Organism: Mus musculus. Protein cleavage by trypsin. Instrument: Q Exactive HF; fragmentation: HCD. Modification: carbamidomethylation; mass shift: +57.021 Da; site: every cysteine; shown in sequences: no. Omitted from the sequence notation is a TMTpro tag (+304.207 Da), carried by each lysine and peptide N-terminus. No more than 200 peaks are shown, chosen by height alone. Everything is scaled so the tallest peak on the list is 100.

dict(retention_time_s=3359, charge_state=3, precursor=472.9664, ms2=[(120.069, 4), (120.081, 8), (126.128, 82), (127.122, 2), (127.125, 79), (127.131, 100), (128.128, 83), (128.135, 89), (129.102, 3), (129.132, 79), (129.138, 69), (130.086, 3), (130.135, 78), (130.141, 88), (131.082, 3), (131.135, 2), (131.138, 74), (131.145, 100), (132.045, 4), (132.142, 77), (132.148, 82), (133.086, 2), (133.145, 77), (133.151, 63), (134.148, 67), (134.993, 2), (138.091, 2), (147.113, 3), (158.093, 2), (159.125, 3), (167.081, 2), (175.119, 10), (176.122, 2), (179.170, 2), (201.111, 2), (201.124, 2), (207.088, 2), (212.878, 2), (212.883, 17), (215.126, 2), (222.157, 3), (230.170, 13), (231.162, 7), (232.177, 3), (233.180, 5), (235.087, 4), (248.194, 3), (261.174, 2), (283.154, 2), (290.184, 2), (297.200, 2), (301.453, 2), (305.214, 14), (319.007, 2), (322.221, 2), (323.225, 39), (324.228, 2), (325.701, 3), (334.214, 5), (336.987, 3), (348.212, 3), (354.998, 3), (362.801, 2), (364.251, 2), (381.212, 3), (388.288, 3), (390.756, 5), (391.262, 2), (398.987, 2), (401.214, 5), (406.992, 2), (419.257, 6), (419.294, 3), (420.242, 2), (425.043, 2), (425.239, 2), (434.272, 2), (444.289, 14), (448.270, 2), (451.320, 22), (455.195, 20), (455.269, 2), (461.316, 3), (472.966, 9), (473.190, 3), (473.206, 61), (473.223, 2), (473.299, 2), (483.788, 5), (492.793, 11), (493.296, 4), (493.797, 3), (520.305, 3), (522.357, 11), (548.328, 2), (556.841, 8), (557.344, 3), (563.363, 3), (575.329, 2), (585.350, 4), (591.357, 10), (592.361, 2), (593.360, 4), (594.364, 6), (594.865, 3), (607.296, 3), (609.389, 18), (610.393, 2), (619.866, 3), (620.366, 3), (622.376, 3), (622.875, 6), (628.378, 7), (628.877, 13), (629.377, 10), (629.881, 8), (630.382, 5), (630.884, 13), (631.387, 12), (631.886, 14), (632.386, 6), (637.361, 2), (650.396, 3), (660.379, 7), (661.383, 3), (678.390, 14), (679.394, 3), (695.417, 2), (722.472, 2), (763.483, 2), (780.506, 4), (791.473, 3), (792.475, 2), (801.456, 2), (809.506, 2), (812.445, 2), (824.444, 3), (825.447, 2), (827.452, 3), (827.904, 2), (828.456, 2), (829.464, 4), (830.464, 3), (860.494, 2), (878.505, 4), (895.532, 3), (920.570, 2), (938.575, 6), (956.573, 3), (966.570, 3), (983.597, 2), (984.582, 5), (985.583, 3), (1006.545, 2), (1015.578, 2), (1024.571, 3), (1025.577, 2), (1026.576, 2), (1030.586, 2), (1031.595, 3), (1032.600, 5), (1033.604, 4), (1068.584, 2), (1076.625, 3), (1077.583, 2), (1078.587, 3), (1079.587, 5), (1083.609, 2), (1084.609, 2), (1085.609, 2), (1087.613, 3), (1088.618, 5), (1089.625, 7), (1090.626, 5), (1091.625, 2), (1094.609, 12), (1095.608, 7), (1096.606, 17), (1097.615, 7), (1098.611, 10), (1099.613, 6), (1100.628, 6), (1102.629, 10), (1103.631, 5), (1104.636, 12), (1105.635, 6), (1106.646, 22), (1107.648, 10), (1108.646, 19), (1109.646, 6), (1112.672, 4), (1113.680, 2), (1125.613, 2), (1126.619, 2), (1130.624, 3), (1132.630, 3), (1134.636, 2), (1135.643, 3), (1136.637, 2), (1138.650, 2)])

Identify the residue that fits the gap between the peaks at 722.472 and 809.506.
The match is serine (S): gap 87.034, residue mass 87.032.

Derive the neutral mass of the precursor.
M = (m/z − 1.00728) × 3 = 1415.877 Da.

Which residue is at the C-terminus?
That is lysine (K).

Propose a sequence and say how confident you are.
RFSLSAK
Estimated confidence: 95%

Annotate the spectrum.
120.081	imm(F)
126.128	tag reporter
127.122	tag reporter
127.125	tag reporter
127.131	tag reporter
128.128	tag reporter
128.135	tag reporter
129.132	tag reporter
129.138	tag reporter
130.135	tag reporter
130.141	tag reporter
131.135	tag reporter
131.138	tag reporter
131.145	tag reporter
132.142	tag reporter
132.148	tag reporter
133.145	tag reporter
133.151	tag reporter
134.148	tag reporter
231.162	b1++
305.214	whole tag
348.212	b3++
448.270	b5++
451.320	y1
461.316	b1
472.966	precursor+++
483.788	b6++
522.357	y2
591.357	b2-NH3
592.361	b2-NH3 isotope
609.389	y3
610.393	y3 isotope
678.390	b3-NH3
679.394	b3-NH3 isotope
695.417	b3
722.472	y4
791.473	b4-NH3
792.475	b4-NH3 isotope
809.506	y5
878.505	b5-NH3
895.532	b5
938.575	a6
956.573	y6
966.570	b6

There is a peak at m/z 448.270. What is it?
The signal at m/z 448.270 is annotated b5++: the first 5 residues (RFSLS), charge 2+.

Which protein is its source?
Protein polybromo-1 (Pbrm1, Q8BSQ9), residues 1276 to 1282.

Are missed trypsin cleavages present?
1 in total, after R1.

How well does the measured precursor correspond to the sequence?
The theoretical value, m/z 472.9655, yields a relative error of +2.0 ppm.